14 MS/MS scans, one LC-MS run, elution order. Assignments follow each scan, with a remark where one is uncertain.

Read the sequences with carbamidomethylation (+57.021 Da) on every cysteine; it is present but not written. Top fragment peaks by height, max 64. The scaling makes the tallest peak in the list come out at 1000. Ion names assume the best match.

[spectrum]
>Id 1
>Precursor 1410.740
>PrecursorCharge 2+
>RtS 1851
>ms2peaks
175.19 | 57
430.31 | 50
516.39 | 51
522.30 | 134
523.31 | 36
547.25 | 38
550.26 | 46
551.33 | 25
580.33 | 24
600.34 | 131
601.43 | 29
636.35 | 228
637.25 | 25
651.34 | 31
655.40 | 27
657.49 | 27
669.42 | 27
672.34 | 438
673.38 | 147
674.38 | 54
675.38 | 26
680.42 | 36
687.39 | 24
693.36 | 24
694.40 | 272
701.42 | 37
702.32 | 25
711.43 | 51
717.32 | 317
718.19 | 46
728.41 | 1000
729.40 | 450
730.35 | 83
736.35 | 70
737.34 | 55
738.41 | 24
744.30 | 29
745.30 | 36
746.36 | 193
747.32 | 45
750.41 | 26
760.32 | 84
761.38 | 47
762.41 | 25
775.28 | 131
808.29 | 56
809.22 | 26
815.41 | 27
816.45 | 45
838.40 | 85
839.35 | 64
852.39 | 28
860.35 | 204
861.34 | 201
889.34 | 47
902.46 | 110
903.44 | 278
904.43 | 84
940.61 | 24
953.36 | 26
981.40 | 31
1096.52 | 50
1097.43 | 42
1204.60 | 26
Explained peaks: no ion series assigned
ID: unassigned

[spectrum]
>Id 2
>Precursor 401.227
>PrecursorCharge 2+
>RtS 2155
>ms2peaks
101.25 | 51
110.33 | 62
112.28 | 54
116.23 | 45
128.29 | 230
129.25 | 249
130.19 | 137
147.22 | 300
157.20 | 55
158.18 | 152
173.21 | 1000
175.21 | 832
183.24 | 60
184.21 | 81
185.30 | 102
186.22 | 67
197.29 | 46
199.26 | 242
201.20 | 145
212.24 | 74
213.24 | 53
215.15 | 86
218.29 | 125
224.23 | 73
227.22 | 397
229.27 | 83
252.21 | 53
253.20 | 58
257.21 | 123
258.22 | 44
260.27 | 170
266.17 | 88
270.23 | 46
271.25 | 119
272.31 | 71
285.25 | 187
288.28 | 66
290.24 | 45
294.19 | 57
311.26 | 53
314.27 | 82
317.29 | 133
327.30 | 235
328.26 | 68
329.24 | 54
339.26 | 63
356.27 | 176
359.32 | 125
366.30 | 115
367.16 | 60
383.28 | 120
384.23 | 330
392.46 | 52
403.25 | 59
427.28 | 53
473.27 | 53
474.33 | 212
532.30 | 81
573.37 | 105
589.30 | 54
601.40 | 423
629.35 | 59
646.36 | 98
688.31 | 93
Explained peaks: 147.22 y1 +K, 260.27 y2 +I, 359.32 y3 +V, 474.33 y4 +D, 573.37 y5 +V, 328.26 b3 +NNV, 212.24 b2-17, 311.26 b3-17, 201.20 a2
ID: NNVDVIK (80%)

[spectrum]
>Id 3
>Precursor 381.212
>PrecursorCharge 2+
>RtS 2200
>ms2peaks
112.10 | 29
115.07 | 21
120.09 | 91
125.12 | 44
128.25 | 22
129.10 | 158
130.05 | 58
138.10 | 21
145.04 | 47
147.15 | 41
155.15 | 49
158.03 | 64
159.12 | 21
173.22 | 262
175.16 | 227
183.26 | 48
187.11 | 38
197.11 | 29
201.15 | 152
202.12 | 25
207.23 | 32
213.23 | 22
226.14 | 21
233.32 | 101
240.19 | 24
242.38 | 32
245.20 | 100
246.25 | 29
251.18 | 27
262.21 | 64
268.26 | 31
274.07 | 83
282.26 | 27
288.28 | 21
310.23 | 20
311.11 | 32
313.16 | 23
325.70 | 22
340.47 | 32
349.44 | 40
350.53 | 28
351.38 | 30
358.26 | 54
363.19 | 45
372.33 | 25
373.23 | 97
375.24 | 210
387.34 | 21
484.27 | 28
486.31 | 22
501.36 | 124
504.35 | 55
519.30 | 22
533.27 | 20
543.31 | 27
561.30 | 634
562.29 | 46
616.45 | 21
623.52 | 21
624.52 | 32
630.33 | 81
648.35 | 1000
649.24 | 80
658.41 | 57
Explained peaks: 175.16 y1 +R, 262.21 y2 +S, 375.24 y3 +L, 504.35 y4 +E, 561.30 y5 +G, 648.35 y6 +S, 201.15 b2 +LS, 245.20 y2-17, 358.26 y3-17, 486.31 y4-18, 543.31 y5-18, 630.33 y6-18, 240.19 b3-18, 173.22 a2, 562.29 y5 iso1, 649.24 y6 iso1
ID: LSGELSR (98%)
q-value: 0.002

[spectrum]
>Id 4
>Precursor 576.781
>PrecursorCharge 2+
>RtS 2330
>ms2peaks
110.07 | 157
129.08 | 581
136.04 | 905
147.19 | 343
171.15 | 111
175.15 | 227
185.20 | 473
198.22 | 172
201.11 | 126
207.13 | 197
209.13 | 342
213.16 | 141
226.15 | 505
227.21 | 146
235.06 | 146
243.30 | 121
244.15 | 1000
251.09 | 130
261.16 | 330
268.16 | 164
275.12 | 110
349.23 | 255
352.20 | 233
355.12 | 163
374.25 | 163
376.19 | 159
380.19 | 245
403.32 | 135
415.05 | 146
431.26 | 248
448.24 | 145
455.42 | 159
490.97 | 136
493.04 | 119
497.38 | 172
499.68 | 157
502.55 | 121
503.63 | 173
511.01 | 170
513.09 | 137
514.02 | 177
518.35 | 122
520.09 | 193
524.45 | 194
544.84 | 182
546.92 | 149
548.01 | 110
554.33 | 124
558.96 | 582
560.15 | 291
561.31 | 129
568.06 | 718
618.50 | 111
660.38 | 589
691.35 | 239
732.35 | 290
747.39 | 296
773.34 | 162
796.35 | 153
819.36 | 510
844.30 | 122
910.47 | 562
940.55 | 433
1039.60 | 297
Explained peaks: no ion series assigned
ID: no confident match

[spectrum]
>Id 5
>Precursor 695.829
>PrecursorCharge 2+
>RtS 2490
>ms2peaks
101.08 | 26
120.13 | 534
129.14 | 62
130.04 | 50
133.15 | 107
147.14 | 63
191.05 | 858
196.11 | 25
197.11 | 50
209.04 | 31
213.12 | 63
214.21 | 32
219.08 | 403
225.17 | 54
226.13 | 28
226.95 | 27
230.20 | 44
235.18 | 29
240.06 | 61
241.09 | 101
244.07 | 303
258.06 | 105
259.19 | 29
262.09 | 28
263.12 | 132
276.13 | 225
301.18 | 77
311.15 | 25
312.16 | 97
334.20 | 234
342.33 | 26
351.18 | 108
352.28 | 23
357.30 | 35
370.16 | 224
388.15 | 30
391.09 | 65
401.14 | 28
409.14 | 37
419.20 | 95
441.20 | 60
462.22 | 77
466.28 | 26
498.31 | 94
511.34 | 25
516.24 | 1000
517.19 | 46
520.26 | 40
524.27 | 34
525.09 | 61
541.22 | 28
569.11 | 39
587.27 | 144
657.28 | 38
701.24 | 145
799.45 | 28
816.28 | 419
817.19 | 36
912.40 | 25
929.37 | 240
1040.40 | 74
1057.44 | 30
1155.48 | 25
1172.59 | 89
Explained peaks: no ion series assigned
ID: unknown

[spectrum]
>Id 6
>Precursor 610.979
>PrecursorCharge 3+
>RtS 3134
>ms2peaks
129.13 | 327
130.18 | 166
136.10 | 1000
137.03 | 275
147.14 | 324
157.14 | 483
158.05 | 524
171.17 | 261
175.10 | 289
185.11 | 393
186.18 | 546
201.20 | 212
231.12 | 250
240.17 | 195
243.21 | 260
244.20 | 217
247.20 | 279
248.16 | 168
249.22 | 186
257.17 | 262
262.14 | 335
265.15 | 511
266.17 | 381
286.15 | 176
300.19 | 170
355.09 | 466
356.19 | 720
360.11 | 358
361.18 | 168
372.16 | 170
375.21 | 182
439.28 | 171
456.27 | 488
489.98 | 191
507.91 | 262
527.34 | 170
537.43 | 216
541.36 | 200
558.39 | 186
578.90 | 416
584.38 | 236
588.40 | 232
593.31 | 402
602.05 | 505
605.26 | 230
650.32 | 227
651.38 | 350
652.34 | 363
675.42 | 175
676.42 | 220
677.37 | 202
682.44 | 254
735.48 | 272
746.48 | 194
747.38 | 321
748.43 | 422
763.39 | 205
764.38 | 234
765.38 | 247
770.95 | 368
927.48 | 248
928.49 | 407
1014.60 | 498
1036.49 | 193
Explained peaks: no ion series assigned
ID: unknown

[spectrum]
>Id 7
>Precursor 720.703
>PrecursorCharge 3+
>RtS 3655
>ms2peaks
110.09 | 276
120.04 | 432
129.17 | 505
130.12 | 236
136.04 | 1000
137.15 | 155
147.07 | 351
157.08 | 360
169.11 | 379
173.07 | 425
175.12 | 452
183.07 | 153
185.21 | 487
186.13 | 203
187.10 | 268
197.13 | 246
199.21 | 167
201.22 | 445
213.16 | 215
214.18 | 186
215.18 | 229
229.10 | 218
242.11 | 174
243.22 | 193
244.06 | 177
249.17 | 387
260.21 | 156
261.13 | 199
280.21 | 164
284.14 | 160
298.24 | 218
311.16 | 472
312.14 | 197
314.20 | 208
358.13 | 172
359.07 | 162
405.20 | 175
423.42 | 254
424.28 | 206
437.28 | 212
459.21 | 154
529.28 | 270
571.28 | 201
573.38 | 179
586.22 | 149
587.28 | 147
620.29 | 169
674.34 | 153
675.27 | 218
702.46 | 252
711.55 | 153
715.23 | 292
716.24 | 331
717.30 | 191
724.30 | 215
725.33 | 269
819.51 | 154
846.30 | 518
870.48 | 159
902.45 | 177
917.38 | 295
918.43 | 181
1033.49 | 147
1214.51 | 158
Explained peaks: 147.07 y1 +K, 261.13 y2 +N, 529.28 y4 +HM, 846.30 y7 +PGY, 917.38 y8 +A, 459.21 y8^2+, 1214.51 y11 +PSI, 201.22 b2 +SL, 129.17 y1-18, 674.34 y5-18, 675.27 y5-17, 183.07 b2-18, 173.07 a2, 110.09 immonium H, 136.04 immonium Y, 918.43 y8 iso1
ID: SLVNQQIYPSIAPGYHMNK (90%)
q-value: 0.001

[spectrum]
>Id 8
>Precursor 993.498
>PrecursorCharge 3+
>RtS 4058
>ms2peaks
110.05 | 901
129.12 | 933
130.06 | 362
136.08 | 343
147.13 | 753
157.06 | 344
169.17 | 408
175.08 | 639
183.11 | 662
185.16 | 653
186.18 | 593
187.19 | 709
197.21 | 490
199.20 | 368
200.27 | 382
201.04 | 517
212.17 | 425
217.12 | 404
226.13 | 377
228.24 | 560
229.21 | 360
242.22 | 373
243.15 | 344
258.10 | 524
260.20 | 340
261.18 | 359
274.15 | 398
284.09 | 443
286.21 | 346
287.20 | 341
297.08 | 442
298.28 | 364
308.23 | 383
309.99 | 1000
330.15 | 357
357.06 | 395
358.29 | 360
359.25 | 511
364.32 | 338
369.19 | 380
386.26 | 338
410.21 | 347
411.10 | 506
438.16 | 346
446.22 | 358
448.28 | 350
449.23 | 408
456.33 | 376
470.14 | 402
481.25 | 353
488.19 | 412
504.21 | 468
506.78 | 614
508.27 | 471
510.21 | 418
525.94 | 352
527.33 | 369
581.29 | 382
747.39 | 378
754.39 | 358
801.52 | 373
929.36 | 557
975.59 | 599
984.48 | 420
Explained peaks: no ion series assigned
ID: no peptide assigned

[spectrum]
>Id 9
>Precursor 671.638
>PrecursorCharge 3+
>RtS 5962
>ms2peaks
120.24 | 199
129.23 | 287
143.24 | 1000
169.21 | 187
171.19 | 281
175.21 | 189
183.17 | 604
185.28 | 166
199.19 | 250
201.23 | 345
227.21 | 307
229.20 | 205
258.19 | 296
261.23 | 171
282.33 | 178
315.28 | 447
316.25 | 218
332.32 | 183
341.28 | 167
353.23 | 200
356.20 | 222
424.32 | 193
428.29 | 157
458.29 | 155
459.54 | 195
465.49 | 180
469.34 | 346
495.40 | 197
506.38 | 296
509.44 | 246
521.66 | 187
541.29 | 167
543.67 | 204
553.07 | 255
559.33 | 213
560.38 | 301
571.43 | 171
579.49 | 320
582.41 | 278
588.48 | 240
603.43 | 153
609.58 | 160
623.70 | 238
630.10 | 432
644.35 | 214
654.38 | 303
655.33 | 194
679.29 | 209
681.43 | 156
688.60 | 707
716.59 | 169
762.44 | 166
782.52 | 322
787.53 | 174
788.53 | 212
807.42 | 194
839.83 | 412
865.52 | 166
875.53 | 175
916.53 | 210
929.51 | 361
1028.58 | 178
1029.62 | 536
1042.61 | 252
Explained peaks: no ion series assigned
ID: no confident match

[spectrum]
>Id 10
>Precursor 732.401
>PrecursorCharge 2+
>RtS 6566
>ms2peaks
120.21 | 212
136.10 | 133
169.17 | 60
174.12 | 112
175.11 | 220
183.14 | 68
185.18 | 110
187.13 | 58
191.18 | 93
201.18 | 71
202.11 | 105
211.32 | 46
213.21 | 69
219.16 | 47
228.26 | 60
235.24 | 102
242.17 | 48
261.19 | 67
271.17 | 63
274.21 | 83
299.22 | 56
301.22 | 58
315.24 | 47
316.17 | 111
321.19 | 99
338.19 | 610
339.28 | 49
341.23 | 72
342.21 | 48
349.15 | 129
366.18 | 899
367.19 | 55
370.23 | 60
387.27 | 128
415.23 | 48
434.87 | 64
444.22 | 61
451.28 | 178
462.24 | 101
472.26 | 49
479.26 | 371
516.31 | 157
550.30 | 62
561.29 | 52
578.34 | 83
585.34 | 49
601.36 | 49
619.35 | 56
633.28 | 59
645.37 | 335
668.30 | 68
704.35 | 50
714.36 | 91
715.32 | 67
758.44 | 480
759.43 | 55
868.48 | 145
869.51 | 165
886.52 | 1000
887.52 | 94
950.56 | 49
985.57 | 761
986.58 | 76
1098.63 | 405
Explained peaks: no ion series assigned
ID: unknown

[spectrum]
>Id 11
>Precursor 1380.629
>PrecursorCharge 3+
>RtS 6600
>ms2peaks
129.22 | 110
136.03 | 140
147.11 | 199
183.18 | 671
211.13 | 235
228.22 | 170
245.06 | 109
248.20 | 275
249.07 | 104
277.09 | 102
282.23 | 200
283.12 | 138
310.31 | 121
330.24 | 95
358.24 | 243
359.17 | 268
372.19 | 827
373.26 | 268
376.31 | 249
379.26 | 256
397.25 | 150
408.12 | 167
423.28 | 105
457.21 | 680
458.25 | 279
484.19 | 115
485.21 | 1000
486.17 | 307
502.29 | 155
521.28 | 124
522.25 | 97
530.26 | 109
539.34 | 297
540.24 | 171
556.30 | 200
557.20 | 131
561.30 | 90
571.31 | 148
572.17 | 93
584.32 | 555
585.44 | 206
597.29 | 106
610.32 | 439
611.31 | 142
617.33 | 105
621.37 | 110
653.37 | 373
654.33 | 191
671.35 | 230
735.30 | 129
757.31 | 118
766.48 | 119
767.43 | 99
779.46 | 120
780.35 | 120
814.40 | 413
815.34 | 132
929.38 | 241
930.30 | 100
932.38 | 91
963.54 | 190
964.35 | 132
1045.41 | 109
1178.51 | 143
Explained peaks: no ion series assigned
ID: no reliable match

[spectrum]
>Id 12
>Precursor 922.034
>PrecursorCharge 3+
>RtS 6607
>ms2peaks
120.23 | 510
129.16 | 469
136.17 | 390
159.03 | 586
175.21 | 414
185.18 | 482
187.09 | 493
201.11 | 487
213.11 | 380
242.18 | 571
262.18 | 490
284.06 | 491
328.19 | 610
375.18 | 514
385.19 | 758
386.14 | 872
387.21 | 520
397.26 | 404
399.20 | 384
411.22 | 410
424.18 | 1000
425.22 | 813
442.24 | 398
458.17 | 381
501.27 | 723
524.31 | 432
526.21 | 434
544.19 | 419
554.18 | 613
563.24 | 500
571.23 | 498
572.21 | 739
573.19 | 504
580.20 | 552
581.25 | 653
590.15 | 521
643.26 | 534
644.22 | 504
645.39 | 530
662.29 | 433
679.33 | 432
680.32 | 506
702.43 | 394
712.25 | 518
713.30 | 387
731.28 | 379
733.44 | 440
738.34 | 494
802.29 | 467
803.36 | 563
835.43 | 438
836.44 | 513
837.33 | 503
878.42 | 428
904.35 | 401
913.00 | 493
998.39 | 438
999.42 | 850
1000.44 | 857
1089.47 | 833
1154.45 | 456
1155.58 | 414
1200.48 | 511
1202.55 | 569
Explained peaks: no ion series assigned
ID: not identified

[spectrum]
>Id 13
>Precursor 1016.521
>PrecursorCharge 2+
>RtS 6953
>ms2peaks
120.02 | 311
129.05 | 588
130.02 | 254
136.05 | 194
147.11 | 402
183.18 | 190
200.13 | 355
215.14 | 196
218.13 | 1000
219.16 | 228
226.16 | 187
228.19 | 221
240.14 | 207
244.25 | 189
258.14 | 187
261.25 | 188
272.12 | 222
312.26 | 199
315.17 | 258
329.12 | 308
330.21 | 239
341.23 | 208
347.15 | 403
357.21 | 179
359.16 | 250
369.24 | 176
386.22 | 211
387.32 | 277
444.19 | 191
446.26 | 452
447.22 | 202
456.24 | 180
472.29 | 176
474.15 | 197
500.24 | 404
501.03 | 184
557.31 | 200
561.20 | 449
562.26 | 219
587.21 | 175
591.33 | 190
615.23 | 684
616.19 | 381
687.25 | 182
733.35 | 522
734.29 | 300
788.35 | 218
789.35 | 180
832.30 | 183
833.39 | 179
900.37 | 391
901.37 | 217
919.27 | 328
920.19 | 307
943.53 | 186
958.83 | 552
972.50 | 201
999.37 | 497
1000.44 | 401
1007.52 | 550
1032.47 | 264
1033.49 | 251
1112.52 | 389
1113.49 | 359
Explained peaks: no ion series assigned
ID: not identified

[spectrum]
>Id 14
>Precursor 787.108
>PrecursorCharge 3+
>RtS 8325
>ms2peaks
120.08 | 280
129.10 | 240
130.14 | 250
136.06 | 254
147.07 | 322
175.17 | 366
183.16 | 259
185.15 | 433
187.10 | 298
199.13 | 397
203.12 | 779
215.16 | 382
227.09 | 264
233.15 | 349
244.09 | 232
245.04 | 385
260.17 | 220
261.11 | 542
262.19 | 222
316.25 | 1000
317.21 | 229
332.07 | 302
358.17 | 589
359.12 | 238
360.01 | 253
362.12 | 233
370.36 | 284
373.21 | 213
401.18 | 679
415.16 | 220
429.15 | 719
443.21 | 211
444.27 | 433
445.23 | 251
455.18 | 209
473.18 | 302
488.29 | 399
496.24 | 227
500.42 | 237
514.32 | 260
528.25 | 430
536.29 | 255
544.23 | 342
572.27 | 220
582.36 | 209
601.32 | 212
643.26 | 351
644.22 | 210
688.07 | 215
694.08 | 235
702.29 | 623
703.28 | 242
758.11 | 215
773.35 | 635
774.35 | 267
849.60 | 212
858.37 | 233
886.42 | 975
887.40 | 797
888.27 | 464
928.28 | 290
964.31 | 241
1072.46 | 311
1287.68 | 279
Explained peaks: no ion series assigned
ID: unidentified

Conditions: Sample species: Salmonella phage SPN3US. The sample: material: cells; medium: M9CA medium with glucose. The protein sample was treated with trypsin for digestion. MS/MS acquired on Orbitrap Fusion Lumos. MS2 resolution: low (0.5 m/z tolerance).